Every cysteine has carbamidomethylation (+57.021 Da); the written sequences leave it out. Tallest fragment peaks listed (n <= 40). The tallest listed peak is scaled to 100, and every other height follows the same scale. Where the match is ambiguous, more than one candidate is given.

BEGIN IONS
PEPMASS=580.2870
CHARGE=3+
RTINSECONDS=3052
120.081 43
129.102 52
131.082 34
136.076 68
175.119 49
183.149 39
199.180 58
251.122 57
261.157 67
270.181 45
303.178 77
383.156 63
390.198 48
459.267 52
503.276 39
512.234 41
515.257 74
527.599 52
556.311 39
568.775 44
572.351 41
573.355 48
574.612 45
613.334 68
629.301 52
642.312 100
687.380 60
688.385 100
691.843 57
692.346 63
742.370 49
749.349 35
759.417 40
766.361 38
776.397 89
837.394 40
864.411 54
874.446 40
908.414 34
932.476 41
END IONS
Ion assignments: y(1) +R at 175.119 | y(3) +GA at 303.178 | y(5) +PD at 515.257 | y(6) +N at 629.301 | y(7) +H at 766.361 | y(8) +A at 837.394 | y(10)++ +DA at 512.234 | y(11)++ +L at 568.775 | y(12)++ +F at 642.312 | y(13)++ +V at 691.843 | y(14)++ +T at 742.370 | y(15)+++ +P at 527.599 | a(2) at 131.082 | precursor-NH3+++ at 574.612 | imm F at 120.081 | y(13)++ iso1 at 692.346
Peptide call: SAPTVFLDAAHNPDGAR, high, 99%
PTMs: none; Chemical formula: C75H115N23O25; Monoisotopic mass: 1737.8434 Da; Error: -2.5 ppm; Matched intensity: 40%; Residues the ladder does not order: S1-A2, D8-A9, P13-D14, G15-A16

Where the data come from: The digest was prepared with trypsin. The measurements used Q Exactive as the mass spectrometer and HCD for fragmentation.